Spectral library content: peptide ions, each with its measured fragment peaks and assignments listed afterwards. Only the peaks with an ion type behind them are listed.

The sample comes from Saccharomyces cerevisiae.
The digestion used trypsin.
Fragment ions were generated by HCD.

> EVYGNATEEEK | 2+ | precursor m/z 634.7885
102.056	5	a1
129.103	8	y1-H2O
130.087	4	y1-NH3
136.076	100	imm(Y)
147.114	4	y1
193.098	3	internal YG-CO
201.124	73	a2
211.109	9	b2-H2O
221.093	5	internal YG
229.120	19	b2
258.147	5	y2-H2O
276.158	9	y2
335.136	10	internal YGN
374.174	7	b3-H2O
387.190	9	y3-H2O
405.200	10	y3
489.189	4	internal TEEE
516.231	6	y4-H2O
534.247	13	y4
616.278	5	b6-H2O
706.329	21	y6
803.352	4	y7-NH3
820.371	18	y7
860.374	18	y8-NH3
877.395	55	y8
1040.459	49	y9
Conf.: 0.99

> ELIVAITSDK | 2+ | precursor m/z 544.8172
102.056	6	a1
129.102	13	y1-H2O
147.114	11	y1
215.140	100	a2
243.135	28	b2
450.223	8	y4
634.346	13	y6
733.414	11	y7
Conf.: 0.99

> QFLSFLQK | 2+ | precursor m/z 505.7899
101.071	41	a1
120.081	100	imm(F)
129.103	57	y1-H2O
130.087	37	y1-NH3
147.113	59	y1
235.108	17	internal SF
242.151	16	internal LQ
248.141	28	a2
257.163	22	y2-H2O
275.173	27	y2
330.182	13	internal FLS-H2O
348.194	17	internal FLS
371.206	13	b3-H2O
388.257	24	y3
458.241	16	b4-H2O
496.786	25	prec-H2O++
535.326	27	y4
605.314	34	b5-H2O
622.359	78	y5
718.417	48	y6-NH3
735.440	47	y6
Conf.: 0.99

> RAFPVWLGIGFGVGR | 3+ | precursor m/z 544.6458
120.081	100	imm(F)
159.093	39	imm(W)
375.217	13	b3
535.303	15	y5
571.340	41	b5
592.322	46	y6
757.419	41	b6
762.427	53	y8
927.532	15	b8
Conf.: 0.99